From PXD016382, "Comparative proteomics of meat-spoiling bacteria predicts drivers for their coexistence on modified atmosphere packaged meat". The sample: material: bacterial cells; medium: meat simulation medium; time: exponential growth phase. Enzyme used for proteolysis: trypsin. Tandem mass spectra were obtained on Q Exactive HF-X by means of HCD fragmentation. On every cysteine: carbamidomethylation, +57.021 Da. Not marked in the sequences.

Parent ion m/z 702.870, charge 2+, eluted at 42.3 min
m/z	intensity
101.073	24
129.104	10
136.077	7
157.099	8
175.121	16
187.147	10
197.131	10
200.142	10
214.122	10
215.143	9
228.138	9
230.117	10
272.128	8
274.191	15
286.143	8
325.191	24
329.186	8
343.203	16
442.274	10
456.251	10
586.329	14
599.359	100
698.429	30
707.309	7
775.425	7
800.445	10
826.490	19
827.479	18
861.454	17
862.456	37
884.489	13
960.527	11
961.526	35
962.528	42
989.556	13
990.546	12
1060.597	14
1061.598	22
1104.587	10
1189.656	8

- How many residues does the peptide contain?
  13 residues long.

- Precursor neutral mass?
  Neutral mass: 1403.725 Da; formula: (m/z − 1.00728) × 2.

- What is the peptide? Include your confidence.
  1. VGGSN[+0.9840]YQVPVEVR: good

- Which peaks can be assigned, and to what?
  imm. Q (101.073) | a2 (129.104) | imm. Y (136.077) | b2 (157.099) | y1 (175.121) | b3 (214.122) | y2 (274.191) | internal-QVP (325.191) | y5 (599.359) | y6 (698.429) | b7 (707.309) | y7 (826.490) | y8 (989.556) | y9 (1104.587)